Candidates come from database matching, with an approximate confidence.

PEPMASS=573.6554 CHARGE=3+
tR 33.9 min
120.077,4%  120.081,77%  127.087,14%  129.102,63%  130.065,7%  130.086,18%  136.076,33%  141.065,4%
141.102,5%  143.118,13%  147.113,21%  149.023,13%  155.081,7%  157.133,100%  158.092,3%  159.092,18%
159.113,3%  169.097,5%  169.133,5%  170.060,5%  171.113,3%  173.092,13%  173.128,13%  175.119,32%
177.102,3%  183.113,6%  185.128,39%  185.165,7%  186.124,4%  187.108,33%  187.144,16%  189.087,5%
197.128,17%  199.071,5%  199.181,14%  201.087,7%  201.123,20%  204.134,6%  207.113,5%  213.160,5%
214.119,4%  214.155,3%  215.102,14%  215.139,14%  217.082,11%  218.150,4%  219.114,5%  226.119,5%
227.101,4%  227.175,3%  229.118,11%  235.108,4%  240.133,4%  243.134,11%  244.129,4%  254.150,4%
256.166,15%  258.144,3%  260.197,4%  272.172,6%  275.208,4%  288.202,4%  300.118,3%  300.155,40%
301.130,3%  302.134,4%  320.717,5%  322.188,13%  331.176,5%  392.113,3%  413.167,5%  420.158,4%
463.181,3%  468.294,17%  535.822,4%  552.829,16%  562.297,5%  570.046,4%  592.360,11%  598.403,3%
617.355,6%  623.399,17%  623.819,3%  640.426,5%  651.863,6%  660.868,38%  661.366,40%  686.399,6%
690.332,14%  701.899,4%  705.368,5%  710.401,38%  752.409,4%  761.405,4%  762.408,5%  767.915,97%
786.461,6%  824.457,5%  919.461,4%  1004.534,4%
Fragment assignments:
- y1, 175.119
- y5, 640.426
- y5^2+, 320.717
- y9^2+, 552.829
- y10^2+, 617.355
- y11^2+, 660.868
- y12^2+, 710.401
- y13^2+, 767.915
- y14^2+, 824.457
- b2, 185.128
- b3, 300.155
- y1-NH3, 158.092
- y5-NH3, 623.399
- y6-NH3, 786.461
- y11-H2O^2+, 651.863
- a2, 157.133
- int(DVS), 302.134
- imm(Y), 136.076
- y11^2+ isotope, 661.366
Leading candidate: AIDVSESTLYPVLRR
Conf.: 0.99
Theoretical neutral mass: 1717.9363 Da; Share of listed intensity explained: 42%; Backbone bonds with an ion: 8 of 14; Protein match: Transcriptional regulator, PadR family (RIL182_01084, C7G6H6); Protein positions: 37-51; Species: Roseburia intestinalis; Observed mass: 1717.944 Da; Order not shown by the fragments: S7-Y10, P11-R14

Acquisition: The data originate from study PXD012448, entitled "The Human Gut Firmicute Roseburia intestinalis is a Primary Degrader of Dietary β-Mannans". Species of origin: Roseburia intestinalis L1-82. Conditions of this sample: strain: L1-82; genome: PRJNA30005; medium: YCFA with 0.5% acetylated galactoglucomannan; time: mid-exponential phase. Proteins were digested with trypsin. Instrument used: Q Exactive. Fragmentation used: HCD.